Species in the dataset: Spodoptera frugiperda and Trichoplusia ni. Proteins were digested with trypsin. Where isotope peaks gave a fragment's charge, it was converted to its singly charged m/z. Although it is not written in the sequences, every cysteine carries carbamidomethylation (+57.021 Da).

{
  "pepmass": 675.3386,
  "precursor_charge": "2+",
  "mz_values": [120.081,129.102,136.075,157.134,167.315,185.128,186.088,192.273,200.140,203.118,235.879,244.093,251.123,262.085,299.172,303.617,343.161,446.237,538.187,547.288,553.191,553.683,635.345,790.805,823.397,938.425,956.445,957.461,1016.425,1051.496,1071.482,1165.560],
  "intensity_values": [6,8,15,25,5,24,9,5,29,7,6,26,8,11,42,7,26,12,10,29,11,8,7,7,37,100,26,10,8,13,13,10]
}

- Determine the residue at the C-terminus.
  K, lysine.

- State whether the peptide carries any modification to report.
  Modifications to report: none.

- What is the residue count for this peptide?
  The peptide is 12 residues long.

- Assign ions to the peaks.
  120.081 = imm(F), 129.102 = y(1)-18, 157.134 = a(2), 185.128 = b(2), 186.088 = AN internal, 299.172 = b(3), 343.161 = NID internal, 446.237 = y(4), 547.288 = y(5), 823.397 = y(7), 938.425 = y(8), 1051.496 = y(9), 1165.560 = y(10)

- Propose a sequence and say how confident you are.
  LANIDFETNQGK, probability 99%